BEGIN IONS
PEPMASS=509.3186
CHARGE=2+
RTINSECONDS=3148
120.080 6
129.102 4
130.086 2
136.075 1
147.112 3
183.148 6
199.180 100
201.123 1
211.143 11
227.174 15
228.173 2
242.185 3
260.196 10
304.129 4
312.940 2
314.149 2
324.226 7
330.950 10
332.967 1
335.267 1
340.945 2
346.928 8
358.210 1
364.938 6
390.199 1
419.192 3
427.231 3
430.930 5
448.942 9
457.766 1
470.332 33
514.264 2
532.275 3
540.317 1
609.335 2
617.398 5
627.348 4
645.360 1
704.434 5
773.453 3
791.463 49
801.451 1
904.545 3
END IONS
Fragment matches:
y1 +K 147.112
y2 +L 260.196
y4 +PL 470.332
y5 +F 617.398
y6 +S 704.434
y7 +S 791.463
y8 +I 904.545
b2 +LI 227.174
b6 645.360
y1-H2O 129.102
y1-NH3 130.086
y2-H2O 242.185
y7-H2O 773.453
b6-H2O 627.348
a2 199.180
internal-PL-CO 183.148
internal-IS 201.123
internal-PL 211.143
internal-PLL 324.226
internal-FPL 358.210
internal-SSFP 419.192
immonium F 120.080
Possible peptides:
* LISSFPLLK	0.99
PTMs: none
Calculated monoisotopic mass: 1016.6270 Da
Bonds covered: 8 of 8
Observed mass: 1016.623 Da
Order taken from the database: none

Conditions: Biological source: Homo sapiens. The peptide ions were fragmented by HCD.